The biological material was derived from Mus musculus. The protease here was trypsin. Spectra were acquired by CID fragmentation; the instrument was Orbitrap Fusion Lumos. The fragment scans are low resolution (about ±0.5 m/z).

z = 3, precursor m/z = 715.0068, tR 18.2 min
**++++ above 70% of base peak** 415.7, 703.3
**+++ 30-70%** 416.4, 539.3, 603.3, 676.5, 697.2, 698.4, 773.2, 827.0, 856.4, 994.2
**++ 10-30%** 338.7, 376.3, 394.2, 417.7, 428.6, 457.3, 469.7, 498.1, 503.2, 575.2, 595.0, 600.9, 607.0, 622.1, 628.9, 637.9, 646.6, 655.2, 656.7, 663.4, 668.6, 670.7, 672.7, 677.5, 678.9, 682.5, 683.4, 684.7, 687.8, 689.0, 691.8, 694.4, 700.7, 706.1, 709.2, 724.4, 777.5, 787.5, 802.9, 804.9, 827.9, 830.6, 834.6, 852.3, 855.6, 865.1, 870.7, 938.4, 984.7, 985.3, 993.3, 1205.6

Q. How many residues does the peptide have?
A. Length: 14 residues.

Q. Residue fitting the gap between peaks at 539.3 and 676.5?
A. A gap of 137.2 fits histidine (H), residue mass 137.1.

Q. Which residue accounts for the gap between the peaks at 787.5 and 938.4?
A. For a gap of 150.9, the match is cysteine (C) with trioxidation, with residue mass 151.0.

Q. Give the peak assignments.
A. 376.3 y1 +K[+229.1629], 539.3 y2 +Y, 676.5 y3 +H, 777.5 y4 +T, 834.6 y5 +G, 1205.6 y8 +PNC[+57.0215], 603.3 y8²⁺, 678.9 y9²⁺ +C[+47.9847], 416.4 b2 +[+229.1629]-GE, 503.2 b3 +S, 787.5 b5 +QR, 394.2 b5²⁺, 938.4 b6 +C[+47.9847], 469.7 b6²⁺, 575.2 b8²⁺ +PN, 655.2 b9²⁺ +C[+57.0215], 802.9 b12²⁺ +GTH, 709.2 precursor-H2O³⁺, 677.5 y3 isotope

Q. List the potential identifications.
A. [+229.1629]-GESQRC[+47.9847]PNC[+57.0215]GTHYK[+229.1629]
How sure: 0.90